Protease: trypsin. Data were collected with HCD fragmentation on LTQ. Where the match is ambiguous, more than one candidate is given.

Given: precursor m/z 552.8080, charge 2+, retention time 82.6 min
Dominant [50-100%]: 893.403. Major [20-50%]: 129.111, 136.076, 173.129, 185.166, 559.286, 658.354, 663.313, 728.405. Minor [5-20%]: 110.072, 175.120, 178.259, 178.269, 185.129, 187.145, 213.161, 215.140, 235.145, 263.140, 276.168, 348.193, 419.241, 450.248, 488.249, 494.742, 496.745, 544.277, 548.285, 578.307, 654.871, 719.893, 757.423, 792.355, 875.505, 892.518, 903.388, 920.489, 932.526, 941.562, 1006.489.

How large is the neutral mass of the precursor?
Result 1103.601 Da; calc: (m/z − 1.00728) × 2.

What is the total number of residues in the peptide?
10 residues long.

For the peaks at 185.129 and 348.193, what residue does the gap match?
The gap comes to 163.064. The residue that fits is tyrosine (Y), residue mass 163.063.

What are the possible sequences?
LAYVVAPDTR (0.99)

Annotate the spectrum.
658.354,y6
136.076,immonium Y
559.286,y5
276.168,y2
348.193,b3
757.423,y7
175.120,y1
920.489,y8
488.249,y4
185.129,b2

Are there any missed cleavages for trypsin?
It has none.

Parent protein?
Probable transcriptional regulator protein, GntR family (RHE_CH01275, Q2KAQ6), residues 298 to 307.

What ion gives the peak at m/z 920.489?
The peak at m/z 920.489 comes from y8, that is, the last 8 residues (YVVAPDTR), charge 1+.

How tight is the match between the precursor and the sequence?
Taking 552.8060 as the calculated m/z, the error equals +3.6 ppm.